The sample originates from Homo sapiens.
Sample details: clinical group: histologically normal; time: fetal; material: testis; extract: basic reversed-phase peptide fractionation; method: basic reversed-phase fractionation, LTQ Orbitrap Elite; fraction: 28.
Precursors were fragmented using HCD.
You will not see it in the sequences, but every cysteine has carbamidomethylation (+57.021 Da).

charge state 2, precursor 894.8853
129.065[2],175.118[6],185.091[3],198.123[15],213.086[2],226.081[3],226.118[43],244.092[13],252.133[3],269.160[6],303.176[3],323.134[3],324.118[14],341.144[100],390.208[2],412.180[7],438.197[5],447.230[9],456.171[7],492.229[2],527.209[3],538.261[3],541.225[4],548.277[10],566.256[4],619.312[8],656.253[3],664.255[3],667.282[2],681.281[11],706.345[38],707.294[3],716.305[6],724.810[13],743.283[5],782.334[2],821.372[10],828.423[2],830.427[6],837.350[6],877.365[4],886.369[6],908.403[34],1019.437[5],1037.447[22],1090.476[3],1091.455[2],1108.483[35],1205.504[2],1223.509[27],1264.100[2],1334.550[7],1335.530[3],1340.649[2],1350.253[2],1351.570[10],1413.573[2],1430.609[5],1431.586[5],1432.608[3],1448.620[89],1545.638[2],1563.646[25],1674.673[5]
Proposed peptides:
* PQDPQDAESDSATGSQR (confidence 99%)
PTMs: none; Molecular formula: C69H109N23O33; Calculated mass: 1787.7558 Da; Mass error: +0.1 ppm; Bonds covered: 15 of 16; Taxon: Homo sapiens
Fragment assignments:
y1 175.118
DP-CO internal 185.091
a2 198.123
DP internal 213.086
b2 226.118
QD internal 244.092
y2 303.176
b3-H2O 323.134
b3-NH3 324.118
b3 341.144
y3 390.208
PQDA internal 412.180
b4 438.197
y4 447.230
DPQD internal 456.171
a5 538.261
PQDAE internal 541.225
y5 548.277
b5 566.256
y6 619.312
b6-NH3 664.255
y13-H2O++ 667.282
b6 681.281
y7 706.345
y14-NH3++ 716.305
y14++ 724.810
y15++ 782.334
y8 821.372
y16-H2O++ 837.350
p-NH3++ 886.369
y9 908.403
y10-H2O 1019.437
y10 1037.447
y11-H2O 1090.476
y11-NH3 1091.455
y11 1108.483
y12-H2O 1205.504
y12 1223.509
y13-NH3 1334.550
y13 1351.570
y14-H2O 1430.609
y14-NH3 1431.586
y14 1448.620
y15-H2O 1545.638
y15 1563.646
y16-NH3 1674.673